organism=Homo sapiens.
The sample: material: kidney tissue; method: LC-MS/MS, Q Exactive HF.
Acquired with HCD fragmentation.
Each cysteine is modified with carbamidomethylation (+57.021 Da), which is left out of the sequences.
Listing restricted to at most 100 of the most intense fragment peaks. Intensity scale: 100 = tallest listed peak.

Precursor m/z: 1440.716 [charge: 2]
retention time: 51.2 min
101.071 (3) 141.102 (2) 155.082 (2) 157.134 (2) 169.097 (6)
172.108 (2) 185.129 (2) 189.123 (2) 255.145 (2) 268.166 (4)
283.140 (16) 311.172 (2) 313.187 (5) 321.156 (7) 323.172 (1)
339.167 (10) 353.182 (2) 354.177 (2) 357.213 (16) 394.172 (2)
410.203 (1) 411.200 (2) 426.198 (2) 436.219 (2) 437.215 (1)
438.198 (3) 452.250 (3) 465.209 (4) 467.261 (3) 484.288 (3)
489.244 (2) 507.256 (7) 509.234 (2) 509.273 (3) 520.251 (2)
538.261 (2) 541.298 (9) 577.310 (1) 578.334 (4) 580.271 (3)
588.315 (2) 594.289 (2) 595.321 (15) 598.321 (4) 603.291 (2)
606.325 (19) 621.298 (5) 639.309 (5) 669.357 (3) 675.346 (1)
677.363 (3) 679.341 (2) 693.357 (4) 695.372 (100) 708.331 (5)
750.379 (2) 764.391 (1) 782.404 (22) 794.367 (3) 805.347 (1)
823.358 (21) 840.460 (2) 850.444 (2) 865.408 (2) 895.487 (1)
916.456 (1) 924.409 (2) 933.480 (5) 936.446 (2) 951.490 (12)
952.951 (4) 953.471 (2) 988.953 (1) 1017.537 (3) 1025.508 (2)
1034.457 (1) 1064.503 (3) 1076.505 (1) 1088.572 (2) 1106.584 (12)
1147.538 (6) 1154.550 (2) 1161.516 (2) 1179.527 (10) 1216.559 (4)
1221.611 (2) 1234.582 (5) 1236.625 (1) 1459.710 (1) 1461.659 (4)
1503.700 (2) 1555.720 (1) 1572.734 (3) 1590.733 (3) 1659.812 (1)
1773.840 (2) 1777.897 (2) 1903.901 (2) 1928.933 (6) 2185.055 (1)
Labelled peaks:
y2 +VA	189.12
y4 +PA	357.21
y6 +PS	541.30
y7 +G	598.32
y8 +P	695.37
y9 +S	782.40
y10 +L	895.49
y12 +PN	1106.58
y13 +D	1221.61
y20	1928.93
b2 +AL	185.13
b3 +Q	313.19
b5 +PG	467.26
b6 +Q	595.32
b9 +PGT	850.44
b10 +T	951.49
b15	1459.71
b18 +AQD	1773.84
b22	2185.06
y8-H2O	677.36
y9-H2O	764.39
y12-H2O	1088.57
b6-H2O	577.31
b7-NH3	675.35
b10-H2O	933.48
a2	157.13
internal PA-CO	141.10
internal PG	155.08
internal PA	169.10
internal PAV	268.17
internal QPG	283.14
internal PPQ	323.17
internal SPGP	339.17
internal PSPA	353.18
internal QPGQ	411.20
internal PGPSP	436.22
internal PGQPG	437.22
internal PPQD	438.20
internal PSPAV	452.25
internal PGPSPA	507.26
internal PPQDA	509.23
internal PNLSP	509.27
internal PGQPGT	538.26
internal PPQDAA	580.27
immonium Q	101.07
ID: ALQPGQPGTTPPQDAAQDPNLSPGPSPAVA picked at isotope +1 - 0.90
Modifications: none
Molecular formula: C124H195N35O44
Protein: 11-beta-hydroxysteroid dehydrogenase type 2 (HSD11B2, P80365)
Position in protein: 375-404
Protein's organism: Homo sapiens
Measured neutral mass: 2879.417 Da (M+1 peak)
Order not shown by the fragments: A1-L2, P4-G5, P7-T9, P11-A15, A16-Q17, P19-N20, P25-S26, P27-A28, V29-A30